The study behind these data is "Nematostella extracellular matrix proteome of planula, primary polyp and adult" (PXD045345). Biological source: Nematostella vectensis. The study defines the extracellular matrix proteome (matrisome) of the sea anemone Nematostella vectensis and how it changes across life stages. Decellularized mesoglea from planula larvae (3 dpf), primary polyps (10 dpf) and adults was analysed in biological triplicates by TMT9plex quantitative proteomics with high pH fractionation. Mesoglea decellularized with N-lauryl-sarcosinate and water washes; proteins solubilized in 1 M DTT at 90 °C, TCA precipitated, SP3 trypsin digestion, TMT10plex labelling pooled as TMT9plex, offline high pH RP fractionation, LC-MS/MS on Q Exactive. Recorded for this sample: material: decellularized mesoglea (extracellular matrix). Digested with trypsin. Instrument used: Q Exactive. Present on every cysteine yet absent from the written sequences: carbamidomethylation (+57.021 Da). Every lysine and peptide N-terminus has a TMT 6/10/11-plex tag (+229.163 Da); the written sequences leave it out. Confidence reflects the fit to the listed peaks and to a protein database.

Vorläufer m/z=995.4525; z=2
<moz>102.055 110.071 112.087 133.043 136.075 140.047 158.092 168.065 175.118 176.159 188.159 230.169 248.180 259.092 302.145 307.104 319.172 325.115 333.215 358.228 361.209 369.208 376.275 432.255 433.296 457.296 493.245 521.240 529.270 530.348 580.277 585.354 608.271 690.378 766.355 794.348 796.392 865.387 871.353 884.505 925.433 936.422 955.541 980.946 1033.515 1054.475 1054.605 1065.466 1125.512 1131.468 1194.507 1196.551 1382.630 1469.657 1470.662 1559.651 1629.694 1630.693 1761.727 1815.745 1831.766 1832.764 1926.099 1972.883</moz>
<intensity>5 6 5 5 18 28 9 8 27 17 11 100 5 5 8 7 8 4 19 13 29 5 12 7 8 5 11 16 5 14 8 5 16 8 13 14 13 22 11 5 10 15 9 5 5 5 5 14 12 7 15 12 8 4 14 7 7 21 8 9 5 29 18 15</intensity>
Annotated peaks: 102.055 = imm E | 112.087 = imm R-NH3 | 133.043 = imm C(cam) | 136.075 = imm Y | 158.092 = y1-NH3+ | 175.118 = y1+ | 230.169 = cleaved tag | 259.092 = int. EE | 302.145 = y3-NH3+ | 319.172 = y3+ | 333.215 = a1+ | 361.209 = b1+ | 432.255 = y4+ | 493.245 = a2+ | 521.240 = b2+ | 529.270 = y5-NH3+ | 580.277 = a3+ | 608.271 = b3+ | 766.355 = a4+ | 794.348 = b4+ | 796.392 = y7+ | 865.387 = b5+ | 925.433 = y8+ | 936.422 = b6+ | 1054.475 = y9+ | 1065.466 = b7+ | 1125.512 = y10+ | 1194.507 = b8+ | 1196.551 = y11+ | 1382.630 = y12+ | 1469.657 = y13+ | 1629.694 = y14+
Call: MCSWAAEEYSNIGSR
Estimated confidence: 99%
Chemical formula: C81[13C]4H129N22[15N]O28S2; Mass error: -0.9 ppm; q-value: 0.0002; Observed mass: 1988.890 Da; Order taken from the database: Y9-N11, G13-S14